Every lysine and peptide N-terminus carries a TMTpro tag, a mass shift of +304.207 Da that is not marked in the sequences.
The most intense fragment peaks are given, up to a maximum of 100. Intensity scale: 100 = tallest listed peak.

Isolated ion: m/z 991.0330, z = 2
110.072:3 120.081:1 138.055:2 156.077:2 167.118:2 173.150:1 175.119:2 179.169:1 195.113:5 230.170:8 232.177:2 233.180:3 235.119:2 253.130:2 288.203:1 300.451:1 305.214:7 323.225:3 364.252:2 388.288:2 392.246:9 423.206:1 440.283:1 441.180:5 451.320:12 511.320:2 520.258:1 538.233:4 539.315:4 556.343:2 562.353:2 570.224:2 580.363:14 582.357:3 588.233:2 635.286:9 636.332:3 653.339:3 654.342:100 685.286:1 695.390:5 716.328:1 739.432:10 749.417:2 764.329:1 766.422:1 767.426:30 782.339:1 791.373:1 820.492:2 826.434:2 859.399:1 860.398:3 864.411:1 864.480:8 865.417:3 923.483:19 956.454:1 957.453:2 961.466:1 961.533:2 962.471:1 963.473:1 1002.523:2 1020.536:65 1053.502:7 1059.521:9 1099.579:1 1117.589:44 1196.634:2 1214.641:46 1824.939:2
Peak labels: y1 +K (451.32); y2 +E (580.36); y3 +D (695.39); y4 +M (826.43); y5 +P (923.48); y6 +P (1020.54); y7 +P (1117.59); y8 +P (1214.64); b1 +S (392.25); b2 +F (539.32); b3 +D (654.34); b4 +I (767.43); b5 +P (864.48); b6 +P (961.53); y2-H2O (562.35); y6-H2O (1002.52); y7-H2O (1099.58); y8-H2O (1196.63); b3-H2O (636.33); b4-H2O (749.42); a1 (364.25); a2 (511.32); a4 (739.43); internal-PP-CO (167.12); internal-PP (195.11); internal-PPPM (423.21); internal-PPMD (441.18); internal-PPPPM (520.26); internal-PPPMD (538.23); internal-PPMDE (570.22); internal-PPPPMD (635.29); immonium F (120.08); tag ion (305.21)
Assignment: SFDIPPPPMDEK, probability 0.99
Formula: C78[13C]14H143N15[15N]4O26S; Error: -0.5 ppm; Bond coverage: 11 of 11; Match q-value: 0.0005; Species: Homo sapiens; Order not shown by the fragments: none

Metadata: Derived from Homo sapiens. The sample was digested using trypsin. These spectra were measured on Q Exactive HF-X. Fragments with a clear isotope pattern were recalculated as singly charged ions.